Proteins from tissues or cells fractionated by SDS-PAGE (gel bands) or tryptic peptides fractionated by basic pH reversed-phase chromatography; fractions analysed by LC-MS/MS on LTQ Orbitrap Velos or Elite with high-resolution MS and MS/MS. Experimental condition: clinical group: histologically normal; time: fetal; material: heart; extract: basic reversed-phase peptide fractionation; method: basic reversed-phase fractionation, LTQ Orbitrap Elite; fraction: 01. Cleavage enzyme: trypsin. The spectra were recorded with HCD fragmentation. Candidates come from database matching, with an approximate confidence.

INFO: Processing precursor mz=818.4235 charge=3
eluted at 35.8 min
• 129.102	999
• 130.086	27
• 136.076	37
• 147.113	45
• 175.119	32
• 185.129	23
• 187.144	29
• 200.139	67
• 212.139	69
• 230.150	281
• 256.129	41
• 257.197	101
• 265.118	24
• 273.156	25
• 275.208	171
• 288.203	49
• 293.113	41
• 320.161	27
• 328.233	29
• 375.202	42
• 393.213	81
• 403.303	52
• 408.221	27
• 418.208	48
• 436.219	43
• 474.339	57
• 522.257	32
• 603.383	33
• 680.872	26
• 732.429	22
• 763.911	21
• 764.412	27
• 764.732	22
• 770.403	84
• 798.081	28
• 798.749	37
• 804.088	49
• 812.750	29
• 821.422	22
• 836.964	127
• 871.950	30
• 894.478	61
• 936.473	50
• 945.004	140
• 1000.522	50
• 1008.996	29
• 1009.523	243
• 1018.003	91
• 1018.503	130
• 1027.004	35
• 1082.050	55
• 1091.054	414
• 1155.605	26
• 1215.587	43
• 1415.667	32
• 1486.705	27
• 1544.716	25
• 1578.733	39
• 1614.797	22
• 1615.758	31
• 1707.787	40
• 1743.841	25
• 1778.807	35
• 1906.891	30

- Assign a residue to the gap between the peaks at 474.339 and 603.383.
  Between the peaks lies a gap of 129.044, matching glutamate (E), for which the residue mass is 129.043.

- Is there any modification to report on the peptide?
  Yes. Mods: carbamylation on the N-terminus.

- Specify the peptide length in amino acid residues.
  It contains 20 residues.

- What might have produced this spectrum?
  [Carbamyl]-TKYETDAIQRTEELEEAKKK (very strong)

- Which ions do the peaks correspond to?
  147.113 y1, 275.208 y2, 403.303 y3, 474.339 y4, 603.383 y5, 732.429 y6, 680.872 y11 2+, 836.964 y14 2+, 894.478 y15 2+, 945.004 y16 2+, 1009.523 y17 2+, 1091.054 y18 2+, 770.403 y19 3+, 273.156 b2, 436.219 b3, 129.102 y1-H2O, 130.086 y1-NH3, 257.197 y2-H2O, 1000.522 y17-H2O 2+, 1082.050 y18-H2O 2+, 256.129 b2-NH3, 418.208 b3-H2O, 408.221 a3, 812.750 precursor-NH3 3+, 328.233 int. AKK, 522.257 int. KYET, 136.076 immonium Y